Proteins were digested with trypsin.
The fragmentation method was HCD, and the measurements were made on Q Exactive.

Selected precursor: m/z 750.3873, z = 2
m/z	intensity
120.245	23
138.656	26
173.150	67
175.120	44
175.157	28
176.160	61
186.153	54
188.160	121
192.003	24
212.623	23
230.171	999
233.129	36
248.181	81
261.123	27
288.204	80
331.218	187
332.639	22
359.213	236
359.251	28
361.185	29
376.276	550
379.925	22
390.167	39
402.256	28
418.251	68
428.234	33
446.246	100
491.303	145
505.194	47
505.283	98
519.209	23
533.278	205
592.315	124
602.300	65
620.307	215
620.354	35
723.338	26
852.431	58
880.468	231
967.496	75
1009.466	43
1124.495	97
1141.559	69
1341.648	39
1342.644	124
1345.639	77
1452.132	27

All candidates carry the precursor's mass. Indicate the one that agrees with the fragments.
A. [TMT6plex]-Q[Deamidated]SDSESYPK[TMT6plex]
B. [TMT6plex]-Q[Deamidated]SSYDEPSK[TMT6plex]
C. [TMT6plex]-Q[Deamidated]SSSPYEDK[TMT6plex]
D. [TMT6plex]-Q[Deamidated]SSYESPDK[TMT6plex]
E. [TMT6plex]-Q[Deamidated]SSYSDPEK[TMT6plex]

C. Matched b and y ion counts: 5 for A, 7 for B, 11 for C, 9 for D and 7 for E.

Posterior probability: 99%
Peak identities: y1 +K[TMT6plex] 376.276; y2 +D 491.303; y5 +PYE 880.468; y6 +S 967.496; y8 +SS 1141.559; b1 +[TMT6plex]-Q[Deamidated] 359.213; b2 +S 446.246; b3 +S 533.278; b4 +S 620.307; b7 +PYE 1009.466; b8 +D 1124.495; y1-NH3 359.251; b2-H2O 428.234; b4-H2O 602.300; a1 331.218; a2 418.251; a3 505.283; a4 592.315; PY-CO internal 233.129; PY internal 261.123; PYE internal 390.167; PYED internal 505.194; whole tag 230.171